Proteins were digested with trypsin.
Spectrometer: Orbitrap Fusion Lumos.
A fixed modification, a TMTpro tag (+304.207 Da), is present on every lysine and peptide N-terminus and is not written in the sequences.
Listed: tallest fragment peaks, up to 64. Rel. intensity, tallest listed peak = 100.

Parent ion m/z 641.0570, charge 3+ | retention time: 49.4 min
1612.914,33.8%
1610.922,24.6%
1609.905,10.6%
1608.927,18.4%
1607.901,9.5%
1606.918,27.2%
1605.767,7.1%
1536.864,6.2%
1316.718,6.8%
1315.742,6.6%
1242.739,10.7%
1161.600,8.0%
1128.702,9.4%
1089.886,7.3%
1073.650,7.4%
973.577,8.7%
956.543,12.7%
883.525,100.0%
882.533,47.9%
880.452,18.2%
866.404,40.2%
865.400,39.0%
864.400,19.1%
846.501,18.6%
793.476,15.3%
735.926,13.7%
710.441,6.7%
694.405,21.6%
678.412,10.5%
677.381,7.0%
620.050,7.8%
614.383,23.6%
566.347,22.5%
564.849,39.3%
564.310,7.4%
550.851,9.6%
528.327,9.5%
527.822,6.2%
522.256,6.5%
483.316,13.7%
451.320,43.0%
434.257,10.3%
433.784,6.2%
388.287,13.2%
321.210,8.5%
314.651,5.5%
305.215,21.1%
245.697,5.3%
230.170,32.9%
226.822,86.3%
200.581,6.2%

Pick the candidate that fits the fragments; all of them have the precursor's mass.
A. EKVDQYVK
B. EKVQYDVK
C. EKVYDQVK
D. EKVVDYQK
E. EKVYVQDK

(E)

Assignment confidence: secure
Fragment matches:
| m/z | ion |
|---|---|
| 451.32 | y1 |
| 566.35 | y2 |
| 694.41 | y3 |
| 793.48 | y4 |
| 956.54 | y5 |
| 434.26 | b1 |
| 433.78 | b2^2 |
| 483.32 | b3^2 |
| 564.85 | b4^2 |
| 614.38 | b5^2 |
| 678.41 | b6^2 |
| 735.93 | b7^2 |
| 677.38 | y3-17 |
| 305.22 | cleaved tag |